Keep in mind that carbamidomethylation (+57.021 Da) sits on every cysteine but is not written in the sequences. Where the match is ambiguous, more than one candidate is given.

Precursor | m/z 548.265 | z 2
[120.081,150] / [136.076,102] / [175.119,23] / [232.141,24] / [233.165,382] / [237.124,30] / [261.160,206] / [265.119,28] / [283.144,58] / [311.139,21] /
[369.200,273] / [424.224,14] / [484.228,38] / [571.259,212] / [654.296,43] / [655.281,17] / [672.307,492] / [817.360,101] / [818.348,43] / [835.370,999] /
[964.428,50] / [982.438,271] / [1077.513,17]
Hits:
1. LFYTSDHGR | near certain
Formula: C49H70N14O15; Calculated mass: 1094.5145 Da; Share of listed intensity explained: 100%; Source protein: Sortilin-related receptor (LOC113495973, A0A7E5VR08); Residues: 351-359; Neutral mass: 1094.515 Da; Order not fixed by the main ion series: none
Ion assignments: 835.370 is y7; 672.307 is y6; 233.165 is a2; 369.200 is y3; 982.438 is y8; 571.259 is y5; 261.160 is b2; 120.081 is F immonium; 136.076 is Y immonium; 817.360 is y7-H2O; 283.144 is FY-CO internal; 964.428 is y8-H2O; 818.348 is y7-NH3; 654.296 is y6-H2O; 484.228 is y4; 237.124 is YT-CO internal; 265.119 is YT internal; 232.141 is y2; 175.119 is y1; 311.139 is FY internal; 655.281 is y6-NH3; 424.224 is b3

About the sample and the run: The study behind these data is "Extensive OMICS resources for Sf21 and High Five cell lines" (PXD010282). The study's record names Spodoptera frugiperda and Trichoplusia ni. Proteins were digested with trypsin. Fragment peaks have been charge-reduced to 1+ wherever their charge could be determined.